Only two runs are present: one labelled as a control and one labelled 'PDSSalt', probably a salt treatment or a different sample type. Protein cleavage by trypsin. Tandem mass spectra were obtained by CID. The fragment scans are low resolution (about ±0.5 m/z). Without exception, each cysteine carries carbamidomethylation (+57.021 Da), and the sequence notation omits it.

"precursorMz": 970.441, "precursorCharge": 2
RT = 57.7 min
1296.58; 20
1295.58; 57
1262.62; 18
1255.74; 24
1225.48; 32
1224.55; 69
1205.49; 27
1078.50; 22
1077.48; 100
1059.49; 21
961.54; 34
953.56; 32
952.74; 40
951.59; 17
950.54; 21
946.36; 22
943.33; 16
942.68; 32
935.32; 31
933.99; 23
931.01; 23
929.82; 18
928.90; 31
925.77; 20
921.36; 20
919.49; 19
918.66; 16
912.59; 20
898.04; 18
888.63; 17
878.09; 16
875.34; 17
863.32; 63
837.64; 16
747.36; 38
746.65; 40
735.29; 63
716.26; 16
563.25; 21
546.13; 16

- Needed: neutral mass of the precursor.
  That works out to 1938.867 Da: (m/z − 1.00728) × 2.

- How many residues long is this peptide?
  It contains 18 residues.

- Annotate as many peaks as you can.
  y5+ at 563.25, y7+ at 735.29, y10+ at 1077.48, y11+ at 1224.55, y12+ at 1295.58, y17++ at 921.36, b5+ at 546.13, b7+ at 716.26, b11+ at 1205.49, b12+ at 1262.62, y9-H2O+ at 946.36, y8+ or b8+ at 863.32, b10-H2O+ or y10-H2O+ at 1059.49, p-H2O++ at 961.54, y10+ M+1 at 1078.50, y11+ M+1 at 1225.48, y12+ M+1 at 1296.58

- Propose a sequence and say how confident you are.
  #1 VSDDEVAFLTQGDATDEK (99%)

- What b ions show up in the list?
  b5, b7, b11 and b12.

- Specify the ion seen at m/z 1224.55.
  m/z: 1224.55 | Ion: y11+ | Description: the last 11 residues (FLTQGDATDEK), charge 1+